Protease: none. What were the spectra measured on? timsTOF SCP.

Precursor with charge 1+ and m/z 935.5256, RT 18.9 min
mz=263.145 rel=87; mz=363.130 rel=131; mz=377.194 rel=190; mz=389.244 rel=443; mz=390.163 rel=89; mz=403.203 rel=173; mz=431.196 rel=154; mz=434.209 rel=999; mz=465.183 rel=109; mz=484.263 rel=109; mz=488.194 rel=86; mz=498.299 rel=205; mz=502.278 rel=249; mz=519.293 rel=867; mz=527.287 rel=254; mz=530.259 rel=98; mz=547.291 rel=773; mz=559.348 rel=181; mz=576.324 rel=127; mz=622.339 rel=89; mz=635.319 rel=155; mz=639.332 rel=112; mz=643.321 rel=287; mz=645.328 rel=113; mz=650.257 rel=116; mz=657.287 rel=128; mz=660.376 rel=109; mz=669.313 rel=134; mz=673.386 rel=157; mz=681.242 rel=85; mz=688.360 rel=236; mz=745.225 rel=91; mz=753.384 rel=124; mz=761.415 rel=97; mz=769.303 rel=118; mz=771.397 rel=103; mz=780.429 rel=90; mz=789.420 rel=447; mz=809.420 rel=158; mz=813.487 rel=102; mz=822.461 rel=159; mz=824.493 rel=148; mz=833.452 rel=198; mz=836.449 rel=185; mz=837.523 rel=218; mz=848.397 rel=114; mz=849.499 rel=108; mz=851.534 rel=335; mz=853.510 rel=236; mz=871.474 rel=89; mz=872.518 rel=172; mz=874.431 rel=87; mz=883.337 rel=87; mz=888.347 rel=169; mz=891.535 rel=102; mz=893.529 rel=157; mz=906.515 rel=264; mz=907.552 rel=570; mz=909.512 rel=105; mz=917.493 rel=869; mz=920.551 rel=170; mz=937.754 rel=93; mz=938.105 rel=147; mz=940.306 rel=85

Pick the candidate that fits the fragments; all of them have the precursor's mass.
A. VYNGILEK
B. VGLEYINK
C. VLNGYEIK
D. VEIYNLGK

VYNGILEK, listed as A. Matched b and y fragment ions: 10 for A, 2 for B, 4 for C and 2 for D.

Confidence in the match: 99%
Peak annotations:
b2	263.145
b3	377.194
y3	389.244
b4	434.209
a5	519.293
b5-17	530.259
b5	547.291
y5	559.348
b6	660.376
y6	673.386
a7	761.415
b7-18	771.397
b7	789.420
y7	836.449
precursor-18	917.493